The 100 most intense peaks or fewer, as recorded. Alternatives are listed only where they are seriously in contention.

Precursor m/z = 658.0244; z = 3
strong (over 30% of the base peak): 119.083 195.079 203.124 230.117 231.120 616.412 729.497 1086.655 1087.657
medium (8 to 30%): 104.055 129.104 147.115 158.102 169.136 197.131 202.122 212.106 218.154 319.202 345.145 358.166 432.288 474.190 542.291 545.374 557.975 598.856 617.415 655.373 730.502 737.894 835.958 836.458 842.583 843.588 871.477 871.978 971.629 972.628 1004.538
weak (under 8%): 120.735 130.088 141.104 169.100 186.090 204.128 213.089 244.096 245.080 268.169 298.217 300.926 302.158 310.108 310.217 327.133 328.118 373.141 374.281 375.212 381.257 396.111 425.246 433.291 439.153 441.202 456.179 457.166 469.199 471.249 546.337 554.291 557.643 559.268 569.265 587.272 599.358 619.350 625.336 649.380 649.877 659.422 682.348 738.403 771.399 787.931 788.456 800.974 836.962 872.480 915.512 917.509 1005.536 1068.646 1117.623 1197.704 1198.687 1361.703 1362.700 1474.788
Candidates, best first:
- MVAPVLDEISEELGDKVK	99%
Modified residues: none
Chemical formula: C86H146N20O30S
Calculated mass: 1971.0234 Da
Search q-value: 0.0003
From protein: Thioredoxin (trxA, A0A1D2K295)
Location: 35-52
Precursor neutral mass: 1971.051 Da
Order taken from the database: M1-V2, P4-V5, D7-E8, E12-L13, G14-D15, K16-V17
What each peak is: 147.115 [y1+ +K] | 374.281 [y3+ +KV] | 546.337 [y5+ +GD] | 788.456 [y7+ +EL] | 917.509 [y8+ +E] | 1004.538 [y9+ +S] | 1117.623 [y10+ +I] | 1361.703 [y12+ +DE] | 1474.788 [y13+ +L] | 737.894 [y13++] | 835.958 [y15++ +PV] | 557.643 [y15+++] | 871.477 [y16++ +A] | 302.158 [b3+ +MVA] | 129.104 [y1-H2O+] | 130.088 [y1-NH3+] | 203.124 [a2+] | 104.055 [M immonium] | 204.128 [a2+ isotope] | 557.975 [y15+++ isotope] | 836.458 [y15++ isotope] | 836.962 [y15++ 2nd isotope] | 871.978 [y16++ isotope] | 872.480 [y16++ 2nd isotope] | 1005.536 [y9+ isotope] | 1362.700 [y12+ isotope]
Probable co-eluting peptide: TQDELLAILTAK (2+), giving 218.154 [y2+] | 230.117 [b2+] | 319.202 [y3+] | 345.145 [b3+] | 432.288 [y4+] | 474.190 [b4+] | 545.374 [y5+] | 587.272 [b5+] | 616.412 [y6+] | 729.497 [y7+] | 771.399 [b7+] | 842.583 [y8+] | 971.629 [y9+] | 1086.655 [y10+]

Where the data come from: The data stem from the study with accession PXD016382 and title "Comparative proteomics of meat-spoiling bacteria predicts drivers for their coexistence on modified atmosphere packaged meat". Sample details: material: bacterial cells; medium: meat simulation medium; time: exponential growth phase. The protein sample was treated with trypsin for digestion. The mass spectrometer used was Q Exactive HF-X, with HCD as the fragmentation method.